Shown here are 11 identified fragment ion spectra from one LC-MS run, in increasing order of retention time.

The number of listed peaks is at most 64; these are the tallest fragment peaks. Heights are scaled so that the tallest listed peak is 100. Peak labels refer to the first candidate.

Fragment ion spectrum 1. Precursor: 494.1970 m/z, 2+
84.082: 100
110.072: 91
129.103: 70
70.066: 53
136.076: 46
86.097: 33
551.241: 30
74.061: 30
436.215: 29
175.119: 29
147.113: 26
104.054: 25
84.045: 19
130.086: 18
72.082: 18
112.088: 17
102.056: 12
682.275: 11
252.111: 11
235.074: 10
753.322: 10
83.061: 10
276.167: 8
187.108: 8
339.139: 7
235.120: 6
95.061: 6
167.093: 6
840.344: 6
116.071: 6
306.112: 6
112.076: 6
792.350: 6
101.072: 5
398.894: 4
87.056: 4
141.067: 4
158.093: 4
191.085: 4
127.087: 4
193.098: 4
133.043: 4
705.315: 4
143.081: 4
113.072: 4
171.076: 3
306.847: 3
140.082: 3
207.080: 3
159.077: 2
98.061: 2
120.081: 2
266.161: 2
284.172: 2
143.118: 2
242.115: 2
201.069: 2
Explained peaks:
- 175.119: y1
- 436.215: y4
- 551.241: y5
- 682.275: y6
- 753.322: y7
- 840.344: y8
- 235.074: b2
- 306.112: b3
- 158.093: y1-NH3
- 171.076: b2-CH4SO
- 242.115: b3-CH4SO
- 207.080: a2
- 104.054: immonium M
- 112.088: immonium R-NH3
Peptide call: M(+15.99)SAMDSSSR
Estimated probability: 0.99
Formula: C35H62N12O17S2 | Theoretical neutral mass: 986.3797 Da

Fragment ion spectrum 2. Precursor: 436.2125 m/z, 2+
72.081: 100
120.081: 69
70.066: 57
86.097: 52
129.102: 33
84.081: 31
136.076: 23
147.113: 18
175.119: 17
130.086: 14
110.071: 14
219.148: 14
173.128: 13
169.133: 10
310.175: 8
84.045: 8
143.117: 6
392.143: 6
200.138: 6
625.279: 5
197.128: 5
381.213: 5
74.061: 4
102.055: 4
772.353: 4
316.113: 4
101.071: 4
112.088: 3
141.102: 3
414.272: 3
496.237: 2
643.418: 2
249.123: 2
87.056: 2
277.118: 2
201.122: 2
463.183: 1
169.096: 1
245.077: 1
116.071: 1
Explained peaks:
- 147.113: y1
- 310.175: y2
- 381.213: y3
- 496.237: y4
- 625.279: y5
- 772.353: y6
- 129.102: y1-H2O
- 130.086: y1-NH3
- 219.148: a2
- 245.077: ED internal
- 249.123: FE-CO internal
- 277.118: FE internal
- 316.113: EDA internal
- 392.143: FED internal
- 463.183: FEDA internal
- 72.081: immonium V
- 84.045: immonium E-H2O
- 84.081: immonium K-NH3
- 102.055: immonium E
- 120.081: immonium F
- 136.076: immonium Y
Peptide call: VFEDAYK
Estimated probability: 0.99
Formula: C41H58N8O13 | Theoretical neutral mass: 870.4123 Da

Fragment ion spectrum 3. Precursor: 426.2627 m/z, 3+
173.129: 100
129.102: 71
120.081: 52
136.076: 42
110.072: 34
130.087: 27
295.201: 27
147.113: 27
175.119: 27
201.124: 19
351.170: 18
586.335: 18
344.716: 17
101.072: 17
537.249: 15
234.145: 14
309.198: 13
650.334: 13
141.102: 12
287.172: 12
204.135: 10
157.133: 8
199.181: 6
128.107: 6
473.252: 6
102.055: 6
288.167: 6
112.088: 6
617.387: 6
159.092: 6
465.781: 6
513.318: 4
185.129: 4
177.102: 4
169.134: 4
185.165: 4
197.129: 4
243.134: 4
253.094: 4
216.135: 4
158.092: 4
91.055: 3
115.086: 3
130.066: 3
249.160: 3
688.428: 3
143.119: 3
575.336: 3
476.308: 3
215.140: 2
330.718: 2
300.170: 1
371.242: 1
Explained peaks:
- 147.113: y1
- 234.145: y2
- 617.387: b5
- 309.198: b5(2+)
- 688.428: b6
- 344.716: b6(2+)
- 465.781: b8(2+)
- 129.102: y1-H2O
- 130.087: y1-NH3
- 216.135: y2-H2O
- 513.318: b9-H2O(2+)
- 199.181: a2
- 102.055: immonium E
- 110.072: immonium H
- 112.088: immonium R-NH3
Peptide call: LLRPHALELSK
Estimated probability: 0.99
Formula: C58H101N17O15 | Theoretical neutral mass: 1275.7663 Da

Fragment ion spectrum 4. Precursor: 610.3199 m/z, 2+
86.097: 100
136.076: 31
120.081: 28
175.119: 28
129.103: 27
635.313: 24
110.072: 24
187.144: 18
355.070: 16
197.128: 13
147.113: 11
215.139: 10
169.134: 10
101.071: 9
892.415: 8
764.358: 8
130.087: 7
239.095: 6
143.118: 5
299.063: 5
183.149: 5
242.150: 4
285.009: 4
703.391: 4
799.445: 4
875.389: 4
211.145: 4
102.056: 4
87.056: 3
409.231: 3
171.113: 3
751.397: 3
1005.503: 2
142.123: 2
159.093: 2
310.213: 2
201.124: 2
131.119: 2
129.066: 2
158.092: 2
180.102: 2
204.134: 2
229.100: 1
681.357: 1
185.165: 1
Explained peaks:
- 175.119: y1
- 635.313: y5
- 764.358: y6
- 892.415: y7
- 1005.503: y8
- 215.139: b2
- 158.092: y1-NH3
- 875.389: y7-NH3
- 197.128: b2-H2O
- 310.213: b3-H2O
- 187.144: a2
- 242.150: IQ internal
- 86.097: immonium L/I
- 101.071: immonium Q
- 102.056: immonium E
- 120.081: immonium F
Peptide call: LTIQEPTFDR
Estimated probability: 0.99
Formula: C54H86N14O18 | Theoretical neutral mass: 1218.6245 Da

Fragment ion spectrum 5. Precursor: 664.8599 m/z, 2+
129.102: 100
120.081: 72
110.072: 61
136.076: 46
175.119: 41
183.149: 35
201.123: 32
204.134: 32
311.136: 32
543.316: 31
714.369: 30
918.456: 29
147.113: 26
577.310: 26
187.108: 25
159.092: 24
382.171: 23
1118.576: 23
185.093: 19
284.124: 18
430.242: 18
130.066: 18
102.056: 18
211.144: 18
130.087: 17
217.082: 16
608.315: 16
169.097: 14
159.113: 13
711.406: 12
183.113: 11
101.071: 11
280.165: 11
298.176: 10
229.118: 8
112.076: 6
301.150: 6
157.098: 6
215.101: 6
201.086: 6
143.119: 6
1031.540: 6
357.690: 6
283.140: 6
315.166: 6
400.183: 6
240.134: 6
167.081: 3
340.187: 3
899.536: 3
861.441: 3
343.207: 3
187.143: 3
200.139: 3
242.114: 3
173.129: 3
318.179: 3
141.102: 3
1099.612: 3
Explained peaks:
- 175.119: y1
- 343.207: y3
- 430.242: y4
- 577.310: y5
- 714.369: y6
- 357.690: y6(2+)
- 861.441: y7
- 918.456: y8
- 1031.540: y9
- 1118.576: y10
- 608.315: y11(2+)
- 211.144: b2
- 298.176: b3
- 280.165: b3-H2O
- 183.149: a2
- 318.179: LGF internal
- 110.072: immonium H
- 120.081: immonium F
Peptide call: LPSLGFHFSPAR
Estimated probability: 0.99
Formula: C63H93N17O15 | Theoretical neutral mass: 1327.7037 Da

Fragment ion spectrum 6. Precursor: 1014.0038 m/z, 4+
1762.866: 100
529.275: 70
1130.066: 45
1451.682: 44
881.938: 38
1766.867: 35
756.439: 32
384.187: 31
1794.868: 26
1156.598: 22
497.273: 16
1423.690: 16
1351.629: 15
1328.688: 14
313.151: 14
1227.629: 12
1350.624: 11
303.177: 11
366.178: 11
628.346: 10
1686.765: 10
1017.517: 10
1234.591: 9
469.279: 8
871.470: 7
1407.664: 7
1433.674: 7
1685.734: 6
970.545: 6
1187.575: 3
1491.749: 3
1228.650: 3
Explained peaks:
- 303.177: y2
- 529.275: y4
- 628.346: y5
- 756.439: y6
- 871.470: y7
- 970.545: y8
- 1156.598: y10
- 1227.629: y11
- 1328.688: y12
- 1491.749: y13
- 1762.866: y16
- 881.938: y16(2+)
- 1017.517: y19(2+)
- 1130.066: y21(2+)
- 1187.575: b11
- 1350.624: b12
- 1451.682: b13
- 1794.868: b16
- 1433.674: b13-H2O
- 1423.690: a13
- 1766.867: a16
- 313.151: PQS internal
- 384.187: PQSA internal
- 497.273: PQSAL internal
- 1351.629: b12 M+1
Peptide call: AQQTAAERETTYTPFVPQSALPSSYTAGEVDKVPEQR
Estimated probability: 0.90
Formula: C176H274N48O62 | Theoretical neutral mass: 4051.9763 Da

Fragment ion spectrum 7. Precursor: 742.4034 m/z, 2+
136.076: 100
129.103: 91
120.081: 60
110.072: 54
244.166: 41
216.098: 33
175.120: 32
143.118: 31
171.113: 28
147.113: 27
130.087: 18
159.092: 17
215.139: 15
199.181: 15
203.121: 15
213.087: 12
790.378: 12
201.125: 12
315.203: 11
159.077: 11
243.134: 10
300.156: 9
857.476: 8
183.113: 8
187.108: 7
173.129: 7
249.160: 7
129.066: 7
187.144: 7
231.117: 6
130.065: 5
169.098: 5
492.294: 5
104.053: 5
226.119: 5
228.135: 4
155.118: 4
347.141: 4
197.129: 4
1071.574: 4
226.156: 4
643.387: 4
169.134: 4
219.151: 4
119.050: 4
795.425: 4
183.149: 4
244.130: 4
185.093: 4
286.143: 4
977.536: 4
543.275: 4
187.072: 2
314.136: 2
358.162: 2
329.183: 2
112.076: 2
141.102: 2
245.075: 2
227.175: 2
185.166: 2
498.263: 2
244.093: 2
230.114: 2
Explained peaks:
- 147.113: y1
- 244.166: y2
- 315.203: y3
- 857.476: y8
- 1071.574: y10
- 171.113: b2
- 129.103: y1-H2O
- 130.087: y1-NH3
- 226.156: y2-H2O
- 143.118: a2
- 300.156: GLE internal
- 329.183: TNL internal
- 358.162: LED internal
Peptide call: IGLEDVDVTNLAPK
Estimated probability: 0.98
Formula: C65H110N16O23 | Theoretical neutral mass: 1482.7930 Da | From protein: ABC transporter G family member 34 (ABCG34, Q7PC87)

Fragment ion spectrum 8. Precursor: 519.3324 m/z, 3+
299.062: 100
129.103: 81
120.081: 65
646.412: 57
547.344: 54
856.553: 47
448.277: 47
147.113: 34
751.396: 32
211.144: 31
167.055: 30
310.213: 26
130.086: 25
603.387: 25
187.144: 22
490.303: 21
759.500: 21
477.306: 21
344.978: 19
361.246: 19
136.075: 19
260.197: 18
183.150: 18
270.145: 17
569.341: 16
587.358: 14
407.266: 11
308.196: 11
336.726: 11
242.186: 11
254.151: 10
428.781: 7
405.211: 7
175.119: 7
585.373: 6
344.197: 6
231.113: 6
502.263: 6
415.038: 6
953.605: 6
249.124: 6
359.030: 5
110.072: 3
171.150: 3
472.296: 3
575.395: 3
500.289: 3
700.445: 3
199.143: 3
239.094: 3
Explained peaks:
- 147.113: y1
- 260.197: y2
- 361.246: y3
- 448.277: y4
- 547.344: y5
- 646.412: y6
- 759.500: y7
- 856.553: y8
- 428.781: y8(2+)
- 953.605: y9
- 477.306: y9(2+)
- 242.186: b2
- 490.303: b4
- 603.387: b5
- 700.445: b6
- 129.103: y1-H2O
- 130.086: y1-NH3
- 472.296: b4-H2O
- 585.373: b5-H2O
- 575.395: a5
- 171.150: VV-CO internal
- 183.150: IP-CO internal
- 199.143: VV internal
- 211.144: IP internal
- 231.113: FT-H2O internal
- 249.124: FT internal
- 308.196: IPP internal
- 310.213: PLV internal
- 407.266: PPLV internal
- 120.081: immonium F
Peptide call: LKFTIPPLVVSTLK
Estimated probability: 0.99
Formula: C76H130N16O18 | Theoretical neutral mass: 1554.9749 Da

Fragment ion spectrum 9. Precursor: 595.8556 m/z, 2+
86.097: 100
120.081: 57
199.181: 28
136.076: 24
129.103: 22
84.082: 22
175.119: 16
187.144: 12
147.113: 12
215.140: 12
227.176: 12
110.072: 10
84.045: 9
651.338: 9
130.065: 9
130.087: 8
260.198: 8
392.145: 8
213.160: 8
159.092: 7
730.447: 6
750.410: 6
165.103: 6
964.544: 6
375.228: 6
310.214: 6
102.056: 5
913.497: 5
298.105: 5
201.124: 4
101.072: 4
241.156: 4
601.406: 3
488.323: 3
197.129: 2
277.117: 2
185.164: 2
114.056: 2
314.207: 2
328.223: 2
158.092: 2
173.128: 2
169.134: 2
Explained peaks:
- 147.113: y1
- 260.198: y2
- 375.228: y3
- 651.338: y5
- 750.410: y6
- 964.544: y8
- 227.176: b2
- 328.223: b3
- 129.103: y1-H2O
- 130.087: y1-NH3
- 310.214: b3-H2O
- 913.497: b8-H2O
- 199.181: a2
- 185.164: LV-CO internal
- 187.144: LT-CO internal
- 197.129: LT-H2O internal
- 213.160: LV internal
- 215.140: LT internal
- 277.117: FE internal
- 314.207: TLV internal
- 392.145: FED internal
- 84.045: immonium E-H2O
- 84.082: immonium K-NH3
- 86.097: immonium L/I
- 102.056: immonium E
- 120.081: immonium F
Peptide call: LLTLVFEDLK
Estimated probability: 0.99
Formula: C57H95N11O16 | Theoretical neutral mass: 1189.6958 Da

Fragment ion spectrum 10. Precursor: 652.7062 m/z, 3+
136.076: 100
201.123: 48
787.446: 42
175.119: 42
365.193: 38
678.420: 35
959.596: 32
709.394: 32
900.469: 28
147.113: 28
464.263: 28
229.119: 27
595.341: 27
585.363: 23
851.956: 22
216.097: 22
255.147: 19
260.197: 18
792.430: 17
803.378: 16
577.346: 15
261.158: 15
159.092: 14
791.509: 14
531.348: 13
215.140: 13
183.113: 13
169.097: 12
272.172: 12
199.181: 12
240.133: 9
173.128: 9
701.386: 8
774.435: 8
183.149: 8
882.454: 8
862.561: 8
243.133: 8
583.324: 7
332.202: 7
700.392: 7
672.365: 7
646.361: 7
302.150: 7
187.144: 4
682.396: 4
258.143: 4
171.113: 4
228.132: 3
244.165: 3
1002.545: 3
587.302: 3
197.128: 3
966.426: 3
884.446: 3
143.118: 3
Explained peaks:
- 147.113: y1
- 260.197: y2
- 531.348: y5
- 678.420: y6
- 791.509: y7
- 959.596: y9
- 229.119: b2
- 900.469: b8
- 882.454: b8-H2O
- 201.123: a2
Peptide call: IDLEKVDSPPAIFATVLK
Estimated probability: 0.90
Formula: C91H150N20O27 | Theoretical neutral mass: 1955.0979 Da

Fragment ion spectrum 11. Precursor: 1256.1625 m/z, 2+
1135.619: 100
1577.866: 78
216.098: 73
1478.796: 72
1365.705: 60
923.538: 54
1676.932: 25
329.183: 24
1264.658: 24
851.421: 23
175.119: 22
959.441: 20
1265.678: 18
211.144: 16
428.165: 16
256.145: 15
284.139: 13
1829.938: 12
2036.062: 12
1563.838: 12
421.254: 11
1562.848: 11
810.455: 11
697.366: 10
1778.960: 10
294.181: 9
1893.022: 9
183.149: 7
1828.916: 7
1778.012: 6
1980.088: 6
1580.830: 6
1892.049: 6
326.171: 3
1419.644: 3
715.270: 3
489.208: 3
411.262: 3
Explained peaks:
- 175.119: y1
- 421.254: y3
- 697.366: y5
- 810.455: y6
- 923.538: y7
- 1135.619: y9
- 1264.658: y10
- 1365.705: y11
- 1478.796: y12
- 1577.866: y13
- 1676.932: y14
- 2036.062: y18
- 216.098: b2
- 329.183: b3
- 326.171: PDI internal
Peptide call: TNIFGSNTVVLTEPDIIFEVFR
Estimated probability: 0.99
Formula: C116H179N27O35 | Theoretical neutral mass: 2510.3057 Da

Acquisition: The sample comes from Arabidopsis thaliana. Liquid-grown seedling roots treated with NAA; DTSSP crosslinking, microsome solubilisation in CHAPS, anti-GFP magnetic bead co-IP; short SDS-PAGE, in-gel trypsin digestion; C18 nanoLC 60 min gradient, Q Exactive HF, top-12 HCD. Conditions of this sample: strain: Col-0; material: roots; treatment: naphthyl acetic acid; dose: 5 µM; time: 3 days after treatment (17 days growth); medium: 0.3x Murashige and Skoog, 1% sucrose, liquid; extract: anti-GFP co-immunoprecipitation of crosslinked microsomes. Enzymatic digestion was performed using trypsin.